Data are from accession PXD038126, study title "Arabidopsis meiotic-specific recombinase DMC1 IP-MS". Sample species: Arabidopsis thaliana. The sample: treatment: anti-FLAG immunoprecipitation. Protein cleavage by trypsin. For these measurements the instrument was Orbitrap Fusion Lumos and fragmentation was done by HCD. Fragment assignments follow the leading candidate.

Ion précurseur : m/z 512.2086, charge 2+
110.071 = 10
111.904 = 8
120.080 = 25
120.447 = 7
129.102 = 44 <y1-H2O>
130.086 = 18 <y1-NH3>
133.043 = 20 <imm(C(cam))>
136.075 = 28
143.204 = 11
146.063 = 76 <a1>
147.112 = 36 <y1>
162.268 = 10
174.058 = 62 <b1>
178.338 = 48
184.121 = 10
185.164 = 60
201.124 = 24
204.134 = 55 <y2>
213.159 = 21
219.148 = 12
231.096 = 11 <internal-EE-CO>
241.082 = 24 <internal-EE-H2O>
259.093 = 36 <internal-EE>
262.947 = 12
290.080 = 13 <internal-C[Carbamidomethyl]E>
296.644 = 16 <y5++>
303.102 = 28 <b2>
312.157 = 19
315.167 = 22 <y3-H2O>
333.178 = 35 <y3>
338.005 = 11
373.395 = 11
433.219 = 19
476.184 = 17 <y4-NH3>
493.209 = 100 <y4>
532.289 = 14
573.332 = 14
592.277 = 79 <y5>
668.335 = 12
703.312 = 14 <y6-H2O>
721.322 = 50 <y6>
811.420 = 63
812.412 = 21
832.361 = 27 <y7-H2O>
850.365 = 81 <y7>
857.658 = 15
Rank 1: [Acetyl]-MEEVC[Carbamidomethyl]EGK (99%)
Chemical formula: C40H66N10O17S2; Mass error: -2.2 ppm; Explained intensity: 64%; Backbone bonds with an ion: 7 of 7; Order not shown by the fragments: none